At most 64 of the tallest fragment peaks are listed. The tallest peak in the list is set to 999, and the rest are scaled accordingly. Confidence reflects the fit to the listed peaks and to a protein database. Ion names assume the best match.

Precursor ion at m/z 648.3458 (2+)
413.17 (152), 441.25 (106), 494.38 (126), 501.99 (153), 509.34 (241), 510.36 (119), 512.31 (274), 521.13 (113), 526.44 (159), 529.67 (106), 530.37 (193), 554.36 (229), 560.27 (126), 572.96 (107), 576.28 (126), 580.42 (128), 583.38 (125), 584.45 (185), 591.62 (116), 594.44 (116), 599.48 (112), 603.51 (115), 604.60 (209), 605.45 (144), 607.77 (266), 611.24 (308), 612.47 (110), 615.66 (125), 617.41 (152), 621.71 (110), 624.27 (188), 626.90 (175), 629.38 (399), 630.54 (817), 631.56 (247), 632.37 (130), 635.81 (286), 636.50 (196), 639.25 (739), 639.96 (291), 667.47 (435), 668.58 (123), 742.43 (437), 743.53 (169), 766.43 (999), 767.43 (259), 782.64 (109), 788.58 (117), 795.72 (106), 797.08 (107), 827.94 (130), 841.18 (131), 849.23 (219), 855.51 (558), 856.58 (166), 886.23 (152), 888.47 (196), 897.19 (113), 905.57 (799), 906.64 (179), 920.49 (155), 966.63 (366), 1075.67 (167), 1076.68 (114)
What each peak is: y4 509.34, b5-H2O 512.31, b5 530.37, y5 580.42, b6 629.38, precursor-H2O²⁺ 639.25, y6 667.47, y6 13C 668.58, y7 766.43, y7 13C 767.43, b9 888.47, y9 966.63
Assignment: SLESIVSATFNK
Confidence in the match: 0.99
Also possible: nothing close
Monoisotopic mass: 1294.6769 Da; Mass error: +0.1 ppm; Explained intensity: 30%; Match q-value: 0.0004; Source protein: ATP-dependent helicase/nuclease subunit A (addA, Q18AN9); Location: 317-328; Organism: Clostridioides difficile

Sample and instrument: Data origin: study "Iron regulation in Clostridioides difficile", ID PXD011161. Taxonomy: Clostridioides difficile 050-P50-2011. The sample: material: cells (cytoplasmic proteome); genotype: wild type; treatment: high iron; dose: 15 µM iron; time: exponential growth phase; medium: Clostridium difficile minimal medium (CDMM). Proteins were cut into peptides with trypsin. Spectra were recorded on LTQ Orbitrap Elite using CID fragmentation. Fragment tolerance: 0.5 m/z.